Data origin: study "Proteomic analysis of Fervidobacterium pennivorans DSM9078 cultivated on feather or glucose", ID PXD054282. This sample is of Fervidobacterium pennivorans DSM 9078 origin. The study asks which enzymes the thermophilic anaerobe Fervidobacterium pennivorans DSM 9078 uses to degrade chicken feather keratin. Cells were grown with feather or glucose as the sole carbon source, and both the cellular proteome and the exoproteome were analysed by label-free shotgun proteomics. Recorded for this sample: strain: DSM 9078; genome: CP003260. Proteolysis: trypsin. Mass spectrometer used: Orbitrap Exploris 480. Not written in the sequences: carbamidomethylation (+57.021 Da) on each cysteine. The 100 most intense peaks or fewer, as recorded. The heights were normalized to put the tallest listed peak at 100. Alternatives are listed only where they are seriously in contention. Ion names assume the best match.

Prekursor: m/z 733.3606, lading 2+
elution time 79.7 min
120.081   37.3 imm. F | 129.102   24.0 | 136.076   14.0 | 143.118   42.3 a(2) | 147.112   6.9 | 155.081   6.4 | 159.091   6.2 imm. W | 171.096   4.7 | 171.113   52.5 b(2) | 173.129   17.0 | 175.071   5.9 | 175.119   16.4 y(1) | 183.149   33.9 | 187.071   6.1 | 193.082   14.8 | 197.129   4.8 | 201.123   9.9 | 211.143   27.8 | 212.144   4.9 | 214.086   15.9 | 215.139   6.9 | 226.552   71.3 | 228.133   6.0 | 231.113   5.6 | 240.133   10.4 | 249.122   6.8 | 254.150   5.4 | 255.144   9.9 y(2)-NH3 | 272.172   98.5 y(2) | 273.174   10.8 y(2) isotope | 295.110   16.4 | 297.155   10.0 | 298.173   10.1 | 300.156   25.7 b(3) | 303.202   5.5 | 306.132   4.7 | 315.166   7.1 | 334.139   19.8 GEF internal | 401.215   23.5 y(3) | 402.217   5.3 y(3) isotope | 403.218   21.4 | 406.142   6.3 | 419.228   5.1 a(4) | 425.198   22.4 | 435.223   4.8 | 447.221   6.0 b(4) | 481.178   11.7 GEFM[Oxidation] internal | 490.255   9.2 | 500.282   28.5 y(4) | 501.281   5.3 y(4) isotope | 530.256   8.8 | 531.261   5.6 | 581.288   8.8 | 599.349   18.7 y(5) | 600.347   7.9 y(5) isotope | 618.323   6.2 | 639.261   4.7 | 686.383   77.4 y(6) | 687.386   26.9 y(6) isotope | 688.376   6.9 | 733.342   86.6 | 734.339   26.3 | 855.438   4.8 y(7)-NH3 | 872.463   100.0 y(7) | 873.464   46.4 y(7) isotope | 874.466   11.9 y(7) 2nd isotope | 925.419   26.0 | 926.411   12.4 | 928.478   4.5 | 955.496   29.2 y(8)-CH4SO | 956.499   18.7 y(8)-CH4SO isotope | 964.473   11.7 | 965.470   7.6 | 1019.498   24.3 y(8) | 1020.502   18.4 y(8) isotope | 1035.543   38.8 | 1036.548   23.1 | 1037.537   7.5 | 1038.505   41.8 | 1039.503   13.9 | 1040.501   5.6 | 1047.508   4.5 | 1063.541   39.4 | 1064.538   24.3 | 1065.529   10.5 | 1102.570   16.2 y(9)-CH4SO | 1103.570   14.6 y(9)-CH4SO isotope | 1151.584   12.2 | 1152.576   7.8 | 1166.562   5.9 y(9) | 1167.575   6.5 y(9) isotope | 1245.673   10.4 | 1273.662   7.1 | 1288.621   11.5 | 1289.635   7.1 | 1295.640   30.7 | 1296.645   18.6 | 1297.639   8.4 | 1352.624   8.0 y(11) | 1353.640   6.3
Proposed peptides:
  IGEFM[Oxidation]WSVVEPR: 0.99
Modified residues: oxidation on M5 | Formula: C67H100N16O19S | Error: -0.3 ppm | Intensity explained: 46% | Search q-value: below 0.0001 | Protein: Beta-galactosidase (Ferpe_0848, H9UBS1) | Residues: 35-46 | Taxon: Fervidobacterium pennivorans | Residues the ladder does not order: none